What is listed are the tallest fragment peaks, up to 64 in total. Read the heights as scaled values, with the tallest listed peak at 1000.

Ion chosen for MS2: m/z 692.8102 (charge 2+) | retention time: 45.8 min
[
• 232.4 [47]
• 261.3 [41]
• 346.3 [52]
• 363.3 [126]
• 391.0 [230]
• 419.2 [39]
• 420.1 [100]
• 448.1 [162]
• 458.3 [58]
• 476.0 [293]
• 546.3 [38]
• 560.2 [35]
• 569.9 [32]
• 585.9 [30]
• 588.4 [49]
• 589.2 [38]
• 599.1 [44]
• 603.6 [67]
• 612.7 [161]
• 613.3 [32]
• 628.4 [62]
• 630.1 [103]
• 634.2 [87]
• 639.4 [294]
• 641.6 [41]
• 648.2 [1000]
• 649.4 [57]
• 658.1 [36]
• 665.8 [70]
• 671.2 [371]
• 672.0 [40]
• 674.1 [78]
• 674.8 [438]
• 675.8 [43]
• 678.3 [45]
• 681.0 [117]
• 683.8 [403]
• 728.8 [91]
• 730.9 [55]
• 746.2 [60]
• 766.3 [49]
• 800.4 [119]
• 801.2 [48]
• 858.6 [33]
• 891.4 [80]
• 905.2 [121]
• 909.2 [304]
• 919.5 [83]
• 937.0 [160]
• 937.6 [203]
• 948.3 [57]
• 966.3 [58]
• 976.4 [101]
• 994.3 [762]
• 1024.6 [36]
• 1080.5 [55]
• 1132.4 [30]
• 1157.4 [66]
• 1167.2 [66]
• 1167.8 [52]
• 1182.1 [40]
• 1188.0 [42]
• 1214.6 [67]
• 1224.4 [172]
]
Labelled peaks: 419.2 y6, 476.0 y7, 639.4 y8, 937.0 y12, 994.3 y13, 1157.4 y14, 1214.6 y15, 391.0 b4, 448.1 b5, 746.2 b9, 909.2 b10, 966.3 b11, 1080.5 b13, 1167.2 b14, 1224.4 b15, 976.4 y13-H2O, 671.2 b8-H2O, 891.4 b10-H2O, 948.3 b11-H2O, 420.1 a5, 683.8 parent-H2O²⁺, 672.0 b8-H2O M+1
Candidate: GIGYGPGSGYGGGSGAA
How sure: 0.50
Not ruled out: GLGYGPGSGYGGGSGAA (0.50)
I/L variants: identical fragment masses.
Measured neutral mass: 1383.606 Da

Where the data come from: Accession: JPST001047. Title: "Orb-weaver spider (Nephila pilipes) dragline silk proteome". The sample analysed here came from Nephila pilipes. Experimental condition: material: dragline silk. Cleavage enzyme: trypsin. Instrument used: LTQ Orbitrap. MS2 resolution: low (0.5 m/z tolerance).